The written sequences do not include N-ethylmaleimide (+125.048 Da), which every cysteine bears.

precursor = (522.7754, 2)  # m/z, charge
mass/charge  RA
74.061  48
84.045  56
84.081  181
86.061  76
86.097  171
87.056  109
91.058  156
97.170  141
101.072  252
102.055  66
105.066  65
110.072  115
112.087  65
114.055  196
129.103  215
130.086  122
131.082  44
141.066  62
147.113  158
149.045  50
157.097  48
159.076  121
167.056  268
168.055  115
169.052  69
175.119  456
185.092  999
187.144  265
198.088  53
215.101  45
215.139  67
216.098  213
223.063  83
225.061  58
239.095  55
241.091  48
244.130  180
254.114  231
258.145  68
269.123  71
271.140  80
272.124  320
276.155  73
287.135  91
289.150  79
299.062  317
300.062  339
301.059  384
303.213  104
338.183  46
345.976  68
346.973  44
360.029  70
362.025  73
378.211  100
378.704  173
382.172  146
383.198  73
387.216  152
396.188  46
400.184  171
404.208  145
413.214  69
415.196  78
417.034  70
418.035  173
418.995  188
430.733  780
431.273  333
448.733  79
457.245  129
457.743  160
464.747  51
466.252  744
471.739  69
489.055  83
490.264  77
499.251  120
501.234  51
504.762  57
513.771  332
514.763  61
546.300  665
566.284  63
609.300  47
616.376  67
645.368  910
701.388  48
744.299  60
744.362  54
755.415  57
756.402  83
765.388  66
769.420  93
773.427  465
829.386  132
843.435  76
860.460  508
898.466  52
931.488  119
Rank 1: (+42.01)-AASQVDQKR
Assignment confidence: 0.99
Monoisotopic mass: 1043.5360 Da | Bonds covered: 8 of 8 | Protein match: ADP-ribosylation factor-like protein 6-interacting protein 1 (Arl6IP1, Q9VES1) | Residues: 2-10 | Protein's organism: Drosophila melanogaster
Assigned peaks: 175.119 y1; 303.213 y2; 431.273 y3; 546.300 y4; 645.368 y5; 773.427 y6; 387.216 y6++; 860.460 y7; 430.733 y7++; 931.488 y8; 466.252 y8++; 114.055 b1; 185.092 b2; 272.124 b3; 400.184 b4; 499.251 b5; 755.415 y6-H2O; 756.402 y6-NH3; 378.211 y6-H2O++; 378.704 y6-NH3++; 843.435 y7-NH3; 457.245 y8-H2O++; 457.743 y8-NH3++; 254.114 b3-H2O; 382.172 b4-H2O; 86.061 a1; 157.097 a2; 244.130 a3; 513.771 p-H2O++; 131.082 internal-AS-CO; 141.066 internal-AS-H2O; 159.076 internal-AS; 198.088 internal-SQ-H2O; 215.101 internal-VD; 216.098 internal-SQ; 269.123 internal-ASQ-H2O; 287.135 internal-ASQ; 84.045 Q-NH3 immonium; 84.081 K-NH3 immonium; 101.072 Q immonium; 112.087 R-NH3 immonium

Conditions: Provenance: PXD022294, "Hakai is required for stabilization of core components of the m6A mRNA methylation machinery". The material is from Drosophila melanogaster. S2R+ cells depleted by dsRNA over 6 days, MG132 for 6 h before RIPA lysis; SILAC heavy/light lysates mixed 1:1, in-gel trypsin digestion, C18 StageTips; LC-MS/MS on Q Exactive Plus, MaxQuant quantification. Recorded for this sample: strain: S2R+; material: cells; genotype: control knockdown (lacZ dsRNA). Digestion protease: trypsin. Fragmentation was carried out by HCD, with Q Exactive Plus as the instrument.